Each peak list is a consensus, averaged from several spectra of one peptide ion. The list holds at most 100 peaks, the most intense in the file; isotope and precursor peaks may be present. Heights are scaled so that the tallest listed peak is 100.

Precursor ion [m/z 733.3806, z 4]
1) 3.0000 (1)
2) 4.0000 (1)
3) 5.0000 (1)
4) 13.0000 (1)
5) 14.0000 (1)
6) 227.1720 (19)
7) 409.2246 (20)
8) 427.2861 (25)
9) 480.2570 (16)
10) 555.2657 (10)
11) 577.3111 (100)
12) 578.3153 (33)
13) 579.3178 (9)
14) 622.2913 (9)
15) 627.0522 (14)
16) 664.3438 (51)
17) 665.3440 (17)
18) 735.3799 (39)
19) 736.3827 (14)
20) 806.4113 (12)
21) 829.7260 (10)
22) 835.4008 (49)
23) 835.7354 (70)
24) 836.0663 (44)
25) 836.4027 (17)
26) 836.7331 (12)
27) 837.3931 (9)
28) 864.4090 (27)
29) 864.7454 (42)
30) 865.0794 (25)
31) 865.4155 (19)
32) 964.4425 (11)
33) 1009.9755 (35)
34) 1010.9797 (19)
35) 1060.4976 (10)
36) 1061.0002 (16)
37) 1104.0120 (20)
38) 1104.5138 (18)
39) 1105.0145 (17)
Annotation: 409.2246 is y3, 480.2570 is y4, 577.3111 is y5, 664.3438 is y6, 735.3799 is y7, 806.4113 is y8, 837.3931 is y17(2+), 1009.9755 is y20(2+), 1060.4976 is y21(2+), 1104.0120 is y22(2+), 835.4008 is y25(3+), 864.4090 is y26(3+), 227.1720 is b2, 427.2861 is b4, 578.3153 is y5 iso1, 579.3178 is y5 iso2, 665.3440 is y6 iso1, 736.3827 is y7 iso1, 835.7354 is y25(3+) iso1, 836.0663 is y25(3+) iso2, 836.4027 is y25(3+) iso3, 864.7454 is y26(3+) iso1, 865.0794 is y26(3+) iso2, 865.4155 is y26(3+) iso3, 1061.0002 is y21(2+) iso1, 1104.5138 is y22(2+) iso1, 1105.0145 is y22(2+) iso2
Best hit: LLISPSLSTPTFSTHSPSPSSAASPAPHR [fairly confident, 90%]
PTMs: none
Bond coverage: 13 of 28

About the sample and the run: In terms of species, the sample is from Zea mays. Spectra were acquired by CID fragmentation.